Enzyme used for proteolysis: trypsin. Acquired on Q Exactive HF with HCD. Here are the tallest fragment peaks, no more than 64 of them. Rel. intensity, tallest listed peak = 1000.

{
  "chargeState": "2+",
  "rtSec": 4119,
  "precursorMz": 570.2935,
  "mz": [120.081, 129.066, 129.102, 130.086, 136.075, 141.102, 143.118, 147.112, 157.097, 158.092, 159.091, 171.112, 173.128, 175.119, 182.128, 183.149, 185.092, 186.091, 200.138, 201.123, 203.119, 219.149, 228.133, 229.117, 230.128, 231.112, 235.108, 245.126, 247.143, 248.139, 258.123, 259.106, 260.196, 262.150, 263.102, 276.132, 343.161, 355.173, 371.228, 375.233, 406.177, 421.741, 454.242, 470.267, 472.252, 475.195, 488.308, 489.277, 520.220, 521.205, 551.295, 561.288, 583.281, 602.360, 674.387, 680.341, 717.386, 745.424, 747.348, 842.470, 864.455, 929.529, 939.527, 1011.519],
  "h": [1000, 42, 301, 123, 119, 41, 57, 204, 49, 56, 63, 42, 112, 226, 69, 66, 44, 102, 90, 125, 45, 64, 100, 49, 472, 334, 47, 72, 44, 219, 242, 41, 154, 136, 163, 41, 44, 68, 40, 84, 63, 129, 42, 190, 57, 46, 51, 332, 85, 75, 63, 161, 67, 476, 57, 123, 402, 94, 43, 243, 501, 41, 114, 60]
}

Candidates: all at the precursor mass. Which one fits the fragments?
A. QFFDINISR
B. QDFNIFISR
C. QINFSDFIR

QFFDINISR, choice A. Series b and y, matched ions: 9 for A, 4 for B and 2 for C.

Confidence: confident, 99%
Peak labels:
  120.081 Imm-F
  158.092 y1-NH3
  175.119 y1
  200.138 int IN-CO
  228.133 int IN
  229.117 int DI
  235.108 int FD-CO
  245.126 y2-NH3
  248.139 a2
  258.123 b2-H2O
  259.106 b2-NH3
  262.150 y2
  263.102 int FD
  276.132 b2
  343.161 int DIN
  375.233 y3
  406.177 b3-NH3
  472.252 y4-NH3
  489.277 y4
  520.220 b4-H2O
  521.205 b4-NH3
  561.288 p-H2O²⁺
  602.360 y5
  717.386 y6
  747.348 b6-H2O
  864.455 y7
  1011.519 y8
Probably co-isolated: ISPPAWVELK, charge 2, m/z 570.32; its peaks: y1 147.112, b2 201.123, y2 260.196, y4 488.308, y5 674.387, y6 745.424, y7 842.470, y8 939.527